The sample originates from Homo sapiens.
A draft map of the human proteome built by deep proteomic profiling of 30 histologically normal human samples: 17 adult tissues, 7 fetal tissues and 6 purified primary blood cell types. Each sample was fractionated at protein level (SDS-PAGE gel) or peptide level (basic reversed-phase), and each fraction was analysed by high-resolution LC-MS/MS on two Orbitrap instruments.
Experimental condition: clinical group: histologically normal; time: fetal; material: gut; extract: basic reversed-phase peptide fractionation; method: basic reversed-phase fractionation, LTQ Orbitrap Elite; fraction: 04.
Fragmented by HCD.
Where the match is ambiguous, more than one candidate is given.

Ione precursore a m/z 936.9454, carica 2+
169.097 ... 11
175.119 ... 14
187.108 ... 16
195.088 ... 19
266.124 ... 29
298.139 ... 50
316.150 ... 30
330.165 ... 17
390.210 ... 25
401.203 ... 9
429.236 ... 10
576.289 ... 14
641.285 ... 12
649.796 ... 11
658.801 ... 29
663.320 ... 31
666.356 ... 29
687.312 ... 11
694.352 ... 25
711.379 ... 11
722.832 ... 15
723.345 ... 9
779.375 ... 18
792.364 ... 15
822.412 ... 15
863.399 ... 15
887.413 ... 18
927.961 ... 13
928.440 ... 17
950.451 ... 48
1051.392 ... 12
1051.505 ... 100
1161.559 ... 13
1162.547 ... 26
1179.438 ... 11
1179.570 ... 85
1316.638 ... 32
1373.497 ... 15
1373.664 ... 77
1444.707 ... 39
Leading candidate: VSELAGHQTSAESWGTGR - 0.99
Molecular formula: C78H121N25O29 | Mass error: +0.0 ppm | Explained intensity: 50% | Observed mass: 1871.876 Da | Residues the ladder does not order: T9-S10, G15-G17
Identified fragments:
| m/z | ion |
|---|---|
| 169.10 | b2-H2O |
| 175.12 | y1 |
| 187.11 | b2 |
| 195.09 | int. GH |
| 266.12 | int. HQ |
| 298.14 | b3-H2O |
| 316.15 | b3 |
| 330.17 | int. SEL |
| 390.21 | y4 |
| 401.20 | int. SELA |
| 429.24 | b4 |
| 576.29 | y5 |
| 649.80 | y12-H2O++ |
| 658.80 | y12++ |
| 663.32 | y6 |
| 666.36 | a7 |
| 687.31 | y13++ |
| 694.35 | b7 |
| 722.83 | y14++ |
| 779.38 | y15++ |
| 792.36 | y7 |
| 822.41 | b8 |
| 863.40 | y8 |
| 887.41 | y17++ |
| 928.44 | parent-NH3++ |